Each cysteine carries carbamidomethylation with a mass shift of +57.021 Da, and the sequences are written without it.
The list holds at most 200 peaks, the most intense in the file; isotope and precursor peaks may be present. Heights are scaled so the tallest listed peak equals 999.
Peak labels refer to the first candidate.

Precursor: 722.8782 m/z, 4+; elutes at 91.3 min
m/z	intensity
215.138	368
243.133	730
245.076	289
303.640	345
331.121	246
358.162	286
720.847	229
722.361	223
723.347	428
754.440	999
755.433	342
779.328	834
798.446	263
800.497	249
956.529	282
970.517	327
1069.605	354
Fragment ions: y7 754.440, y9 +TT 956.529, y10 +L 1069.605, b2 +LE 243.133, b3 +D 358.162, a2 215.138, ED internal 245.076
Matches:
1. LEDFQAQTATTADGIEKLTTPPSNVLK	60%
2. something else	40%

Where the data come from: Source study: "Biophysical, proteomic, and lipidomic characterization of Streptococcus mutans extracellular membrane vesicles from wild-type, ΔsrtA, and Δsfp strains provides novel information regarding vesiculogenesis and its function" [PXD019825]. The biological source of the sample is Streptococcus mutans serotype C. Sample conditions: material: cytoplasmic membrane; medium: Terleckyj defined medium; genotype: sfp deletion. The proteins had been digested by trypsin. Measured on Q Exactive HF.